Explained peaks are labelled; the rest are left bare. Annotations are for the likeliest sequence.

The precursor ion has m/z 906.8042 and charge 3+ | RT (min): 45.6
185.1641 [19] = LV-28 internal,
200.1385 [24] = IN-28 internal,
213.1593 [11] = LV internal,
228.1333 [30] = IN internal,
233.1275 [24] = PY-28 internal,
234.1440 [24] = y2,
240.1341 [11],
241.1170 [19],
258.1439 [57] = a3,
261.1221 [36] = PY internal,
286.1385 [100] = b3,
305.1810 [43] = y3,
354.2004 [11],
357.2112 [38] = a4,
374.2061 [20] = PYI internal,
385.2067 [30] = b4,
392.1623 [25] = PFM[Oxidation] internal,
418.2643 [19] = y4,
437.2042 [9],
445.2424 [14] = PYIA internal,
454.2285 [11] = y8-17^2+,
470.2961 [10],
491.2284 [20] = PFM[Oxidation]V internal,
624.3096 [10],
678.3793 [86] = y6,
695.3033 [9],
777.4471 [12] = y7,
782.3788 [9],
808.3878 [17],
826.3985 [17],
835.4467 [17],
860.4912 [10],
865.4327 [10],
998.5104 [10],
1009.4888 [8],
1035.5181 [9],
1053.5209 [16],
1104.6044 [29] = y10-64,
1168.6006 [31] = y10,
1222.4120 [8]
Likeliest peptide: N[Deamidated]GLVINITTGASGHTLPFM[Oxidation]VPYIASK 0.85
Modified residues: deamidation on N1 and oxidation on M19; Elemental formula: C123H196N30O37S; Calculated monoisotopic mass: 2717.4098 Da; Explained intensity: 77%; Cleavages seen: 8 of 25; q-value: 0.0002; Species: Flavobacterium johnsoniae; Measured neutral mass: 2717.391 Da

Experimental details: Origin (species): Flavobacterium johnsoniae UW101. Conditions of this sample: strain: UW101; material: soluble fraction; extract: SDS-PAGE gel bands, trypsin digest. Digestion of the proteins employed trypsin. Mass spectrometer: Orbitrap Fusion Lumos.